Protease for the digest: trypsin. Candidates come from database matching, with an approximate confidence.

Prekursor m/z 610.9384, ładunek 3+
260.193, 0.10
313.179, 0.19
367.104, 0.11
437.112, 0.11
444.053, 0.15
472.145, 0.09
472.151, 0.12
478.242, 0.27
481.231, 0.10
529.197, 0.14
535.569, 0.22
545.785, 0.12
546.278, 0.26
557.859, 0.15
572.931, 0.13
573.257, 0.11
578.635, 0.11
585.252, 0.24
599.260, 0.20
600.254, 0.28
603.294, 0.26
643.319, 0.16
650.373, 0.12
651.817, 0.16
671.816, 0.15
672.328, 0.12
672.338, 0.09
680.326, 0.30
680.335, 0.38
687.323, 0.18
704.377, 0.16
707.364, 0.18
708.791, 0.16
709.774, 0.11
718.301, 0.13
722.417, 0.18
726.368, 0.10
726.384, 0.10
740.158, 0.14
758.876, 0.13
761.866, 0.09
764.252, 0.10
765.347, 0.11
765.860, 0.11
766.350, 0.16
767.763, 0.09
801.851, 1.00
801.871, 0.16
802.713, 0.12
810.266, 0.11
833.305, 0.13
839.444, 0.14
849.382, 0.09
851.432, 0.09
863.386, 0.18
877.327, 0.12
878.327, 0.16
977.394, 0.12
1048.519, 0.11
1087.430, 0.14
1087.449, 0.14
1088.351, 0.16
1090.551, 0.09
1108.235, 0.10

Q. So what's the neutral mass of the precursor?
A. 1829.793 Da, obtained as 3 × (m/z − 1.00728).

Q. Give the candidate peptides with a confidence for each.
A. DLY[Phospho]GPDNHLVEWHR
Probability: 99%

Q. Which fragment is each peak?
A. 472.145 is b3, 481.231 is y3-NH3, 545.785 is y8++, 603.294 is y9++, 643.319 is y10-NH3++, 651.817 is y10++, 671.816 is y11-NH3++, 680.335 is y11++, 726.368 is y5, 801.851 is y12++, 839.444 is y6, 849.382 is y13-H2O++, 1087.430 is b9-H2O, 1090.551 is y8

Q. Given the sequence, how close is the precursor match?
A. Taking 610.9368 as the calculated m/z, the error equals +2.6 ppm.

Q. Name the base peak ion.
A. m/z: 801.851 | Ion: y12++ | Description: the last 12 residues (YGPDNHLVEWHR), charge 2+

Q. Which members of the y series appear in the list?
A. y5, y6, y8, y9, y10, y11 and y12.